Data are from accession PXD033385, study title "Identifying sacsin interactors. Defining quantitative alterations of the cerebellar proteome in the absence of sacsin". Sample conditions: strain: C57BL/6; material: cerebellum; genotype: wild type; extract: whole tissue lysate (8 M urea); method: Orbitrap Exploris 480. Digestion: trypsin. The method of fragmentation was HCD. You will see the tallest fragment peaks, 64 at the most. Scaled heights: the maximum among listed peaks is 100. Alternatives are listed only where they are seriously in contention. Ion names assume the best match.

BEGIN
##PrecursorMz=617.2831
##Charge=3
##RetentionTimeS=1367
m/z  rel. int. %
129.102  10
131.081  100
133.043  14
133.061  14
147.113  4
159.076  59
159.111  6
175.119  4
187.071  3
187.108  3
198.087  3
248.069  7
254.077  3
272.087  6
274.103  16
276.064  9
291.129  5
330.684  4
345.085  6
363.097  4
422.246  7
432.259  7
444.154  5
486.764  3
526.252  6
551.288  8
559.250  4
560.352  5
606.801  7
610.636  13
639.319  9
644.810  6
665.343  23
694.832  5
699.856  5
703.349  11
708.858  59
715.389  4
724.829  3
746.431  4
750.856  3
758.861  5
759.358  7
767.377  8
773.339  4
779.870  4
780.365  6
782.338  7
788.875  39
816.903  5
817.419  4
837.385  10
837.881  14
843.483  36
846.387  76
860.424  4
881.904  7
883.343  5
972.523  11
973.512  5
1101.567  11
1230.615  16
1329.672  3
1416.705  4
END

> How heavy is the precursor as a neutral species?
1848.827 Da, the result of (m/z minus 1.00728) times 3.

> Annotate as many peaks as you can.
a2 (131.081) | y13(2+) (846.387) | y11(2+) (708.858) | b2 (159.076) | y12(2+) (788.875) | y6 (843.483) | y10(2+) (665.343) | y9 (1230.615) | b3 (274.103) | immonium C(cam) (133.043) | y13-NH3(2+) (837.881) | y7 (972.523) | y8 (1101.567) | y13-H2O(2+) (837.385) | y1-H2O (129.102) | internal DC(cam) (276.064) | y8(2+) (551.288) | y3 (432.259) | internal C(cam)S (248.069) | y6(2+) (422.246) | y9-H2O(2+) (606.801) | y14(2+) (881.904) | y12-NH3(2+) (780.365) | internal DC(cam)S-H2O (345.085) | internal SV-CO (159.111) | y12(3+) (526.252) | y11-H2O(2+) (699.856) | y4 (560.352) | y1 (147.113) | y12-H2O(2+) (779.870) | internal DC(cam)S (363.097) | y5 (746.431) | y11 (1416.705) | y10 (1329.672) | y7(2+) (486.764) | internal SV (187.108) | internal AD (187.071)

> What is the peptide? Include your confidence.
SADC(cam)SVEEEPWKREK
Confidence in the match: 99%